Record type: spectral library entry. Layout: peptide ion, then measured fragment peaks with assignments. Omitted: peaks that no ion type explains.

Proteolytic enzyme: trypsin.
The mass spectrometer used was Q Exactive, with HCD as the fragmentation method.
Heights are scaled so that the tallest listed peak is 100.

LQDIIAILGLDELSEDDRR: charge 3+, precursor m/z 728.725
175.119	9	y1
225.123	13	b2-NH3
229.118	4	int. DI
242.150	30	b2
244.093	10	int. QD
331.219	15	y2
340.150	5	b3-NH3
342.203	5	int. DII
357.176	41	b3
413.241	6	int. DIIA
442.265	9	a4
446.248	5	y3
453.235	4	b4-NH3
470.262	11	b4
510.241	10	y8 2+
652.807	16	y11 2+
709.348	18	y12 2+
765.890	21	y13 2+
801.410	57	y14 2+
857.952	67	y15 2+
914.494	26	y16 2+
962.996	4	y17-H2O 2+
972.007	100	y17 2+
1019.471	7	y8
1027.525	12	y18-NH3 2+
1036.043	5	y18 2+
1036.539	9	y18 2+ 13C
Conf.: 99%